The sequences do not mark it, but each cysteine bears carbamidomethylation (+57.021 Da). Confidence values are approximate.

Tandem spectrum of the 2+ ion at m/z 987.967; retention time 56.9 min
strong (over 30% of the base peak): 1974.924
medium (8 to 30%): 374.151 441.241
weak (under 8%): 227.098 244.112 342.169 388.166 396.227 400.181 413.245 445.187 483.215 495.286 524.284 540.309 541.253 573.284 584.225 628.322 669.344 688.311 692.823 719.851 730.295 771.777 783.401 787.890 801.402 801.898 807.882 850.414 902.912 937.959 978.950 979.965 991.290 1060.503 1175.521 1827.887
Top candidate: VAGNVVENFEDIDKAPEE
Match confidence: firm, 99%
Modifications: none | Calculated mass: 1973.9218 Da | Precursor neutral mass: 1973.919 Da | Residues the ladder does not order: V1-A2, G3-N4, F9-D11, P16-E17
Assigned peaks:
y3 +PEE 374.15
y4 +A 445.19
y5 +K 573.28
y6 +D 688.31
y7 +I 801.40
y16++ 902.91
b4 342.17
b5 +V 441.24
b6 +V 540.31
b7 +E 669.34
b8 +N 783.40
b17 1827.89
y10-NH3 1175.52
a5 413.25
p-H2O++ 978.95
p 1974.92

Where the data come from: Digestion was done with trypsin.